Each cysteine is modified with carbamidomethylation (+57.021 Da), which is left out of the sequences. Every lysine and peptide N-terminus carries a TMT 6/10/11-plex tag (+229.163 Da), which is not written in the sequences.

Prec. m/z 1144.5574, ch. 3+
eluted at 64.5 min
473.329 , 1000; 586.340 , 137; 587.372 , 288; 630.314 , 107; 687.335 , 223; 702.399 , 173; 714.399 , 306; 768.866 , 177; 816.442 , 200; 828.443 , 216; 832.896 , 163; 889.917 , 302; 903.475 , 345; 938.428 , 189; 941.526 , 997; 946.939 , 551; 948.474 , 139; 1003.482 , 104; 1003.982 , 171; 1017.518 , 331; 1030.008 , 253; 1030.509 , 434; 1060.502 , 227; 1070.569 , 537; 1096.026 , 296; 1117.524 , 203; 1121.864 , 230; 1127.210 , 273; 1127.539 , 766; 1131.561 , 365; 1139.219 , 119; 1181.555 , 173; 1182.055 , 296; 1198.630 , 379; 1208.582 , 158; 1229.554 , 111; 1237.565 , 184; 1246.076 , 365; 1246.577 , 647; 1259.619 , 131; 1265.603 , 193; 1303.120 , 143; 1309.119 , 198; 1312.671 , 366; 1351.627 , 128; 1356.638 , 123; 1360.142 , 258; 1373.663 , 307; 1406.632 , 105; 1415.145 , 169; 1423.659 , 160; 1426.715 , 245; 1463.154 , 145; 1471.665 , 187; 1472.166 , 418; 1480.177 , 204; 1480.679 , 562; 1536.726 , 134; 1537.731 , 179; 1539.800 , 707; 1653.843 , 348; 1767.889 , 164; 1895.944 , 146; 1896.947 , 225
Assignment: ENIQNIEQNNINNQYNQNNSNDNPK (99%)
Modified residues: only the fixed ones; Formula: C135[13C]8H225N43[15N]2O53; Calculated mass: 3430.6503 Da; Precursor error: +0.0 ppm; Explained intensity: 71%; Bonds covered: 21 of 24; From protein: Ubiquitin carboxyl-terminal hydrolase (PF3D7_0527200, Q8I3J3); Species: Plasmodium falciparum; Measured neutral mass: 3430.650 Da
Peak annotations:
473.329 , 1000 (y2); 586.340 , 137 (b3); 587.372 , 288 (y3); 630.314 , 107 (y9++); 687.335 , 223 (y10++); 702.399 , 173 (y4); 714.399 , 306 (b4); 768.866 , 177 (y11++); 816.442 , 200 (y5); 828.443 , 216 (b5); 832.896 , 163 (y12++); 889.917 , 302 (y13++); 903.475 , 345 (y6); 938.428 , 189 (y14-NH3++); 941.526 , 997 (b6); 946.939 , 551 (y14++); 948.474 , 139 (n/a); 1003.482 , 104 (y15++); 1003.982 , 171 (y15++ M+1); 1017.518 , 331 (y7); 1030.008 , 253 (n/a); 1030.509 , 434 (n/a); 1060.502 , 227 (y16++); 1070.569 , 537 (b7); 1096.026 , 296 (n/a); 1117.524 , 203 (y17++); 1121.864 , 230 (n/a); 1127.210 , 273 (n/a); 1127.539 , 766 (n/a); 1131.561 , 365 (y8); 1139.219 , 119 (n/a); 1181.555 , 173 (y18++); 1182.055 , 296 (y18++ M+1); 1198.630 , 379 (b8); 1208.582 , 158 (n/a); 1229.554 , 111 (n/a); 1237.565 , 184 (y19-NH3++); 1246.076 , 365 (y19++); 1246.577 , 647 (y19++ M+1); 1259.619 , 131 (y9); 1265.603 , 193 (n/a); 1303.120 , 143 (n/a); 1309.119 , 198 (n/a); 1312.671 , 366 (b9); 1351.627 , 128 (n/a); 1356.638 , 123 (y10-NH3); 1360.142 , 258 (n/a); 1373.663 , 307 (y10); 1406.632 , 105 (n/a); 1415.145 , 169 (y22-NH3++); 1423.659 , 160 (y22++); 1426.715 , 245 (b10); 1463.154 , 145 (n/a); 1471.665 , 187 (n/a); 1472.166 , 418 (n/a); 1480.177 , 204 (n/a); 1480.679 , 562 (n/a); 1536.726 , 134 (y11); 1537.731 , 179 (y11 M+1); 1539.800 , 707 (b11); 1653.843 , 348 (b12); 1767.889 , 164 (b13); 1895.944 , 146 (b14); 1896.947 , 225 (b14 M+1)

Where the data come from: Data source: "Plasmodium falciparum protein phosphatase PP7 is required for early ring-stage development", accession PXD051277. Sample species: Plasmodium falciparum 3D7. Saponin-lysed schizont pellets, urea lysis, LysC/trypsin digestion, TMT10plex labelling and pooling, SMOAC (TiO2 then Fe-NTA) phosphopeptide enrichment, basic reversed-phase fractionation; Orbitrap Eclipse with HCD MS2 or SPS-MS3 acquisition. Sample conditions: strain: 3D7 DiCre PP7-HA:loxP; material: schizonts (saponin-lysed parasite pellet); medium: RPMI 1640 with Albumax II in human erythrocytes; extract: SMOAC phosphopeptide enrichment, basic reversed-phase fractionation; tmt channels: vehicle (DMSO) vs rapamycin-induced PP7 disruption, 5 each; fraction: fraction 4. Digestion was done with trypsin. Instrument: Orbitrap Eclipse, CID.